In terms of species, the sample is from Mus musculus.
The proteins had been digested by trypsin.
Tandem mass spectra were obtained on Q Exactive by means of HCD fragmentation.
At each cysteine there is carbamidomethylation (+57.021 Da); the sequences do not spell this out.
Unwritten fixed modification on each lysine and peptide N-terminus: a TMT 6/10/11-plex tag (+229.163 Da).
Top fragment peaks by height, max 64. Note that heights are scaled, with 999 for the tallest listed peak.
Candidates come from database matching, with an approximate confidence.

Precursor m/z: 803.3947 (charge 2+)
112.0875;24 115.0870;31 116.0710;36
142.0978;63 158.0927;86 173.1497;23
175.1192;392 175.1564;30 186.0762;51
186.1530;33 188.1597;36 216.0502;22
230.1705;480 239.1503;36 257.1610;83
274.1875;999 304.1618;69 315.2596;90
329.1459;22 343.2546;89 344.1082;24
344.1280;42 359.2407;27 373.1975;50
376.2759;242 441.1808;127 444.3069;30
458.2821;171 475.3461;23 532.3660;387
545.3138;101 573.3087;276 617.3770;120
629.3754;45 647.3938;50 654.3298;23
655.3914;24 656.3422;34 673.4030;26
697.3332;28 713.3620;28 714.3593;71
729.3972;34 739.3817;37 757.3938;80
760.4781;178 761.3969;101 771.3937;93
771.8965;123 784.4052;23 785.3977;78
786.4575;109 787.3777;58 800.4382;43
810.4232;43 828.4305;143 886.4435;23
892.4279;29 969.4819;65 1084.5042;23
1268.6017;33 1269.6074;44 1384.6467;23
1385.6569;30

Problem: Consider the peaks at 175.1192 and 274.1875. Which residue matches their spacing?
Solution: Peak-to-peak difference 99.0683; matches valine (V), residue mass 99.0684.

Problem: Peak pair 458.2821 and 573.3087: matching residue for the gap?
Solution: A gap of 115.0266 fits aspartate (D), residue mass 115.0269.

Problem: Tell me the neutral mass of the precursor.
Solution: 1604.775 Da, from (m/z − 1.00728) × 2.

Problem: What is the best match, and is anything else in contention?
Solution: IDDM(ox)TAPPMDVR, 99%

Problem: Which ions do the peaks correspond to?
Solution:
- 112.0875: Imm-R-NH3
- 158.0927: y1-NH3
- 175.1192: y1
- 230.1705: cleaved tag
- 257.1610: y2-NH3
- 274.1875: y2
- 315.2596: a1
- 343.2546: b1
- 344.1280: internal-PMD
- 441.1808: internal-PPMD
- 458.2821: b2
- 545.3138: a3
- 573.3087: b3
- 656.3422: b4-CH4SO
- 697.3332: y6-NH3
- 714.3593: y6
- 757.3938: b5-CH4SO
- 771.3937: precursor-CH4SO 2+
- 771.8965: precursor-CH4SO 2+ isotope
- 785.3977: y7
- 828.4305: b6-CH4SO
- 886.4435: y8
- 892.4279: b6
- 969.4819: y9-CH4SO
- 1084.5042: y10-CH4SO
- 1268.6017: b10-CH4SO
- 1269.6074: b10-CH4SO isotope

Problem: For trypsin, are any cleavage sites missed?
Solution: Zero.

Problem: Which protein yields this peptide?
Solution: Replication protein A 32 kDa subunit (Rpa2, Q62193), residues 94 to 105.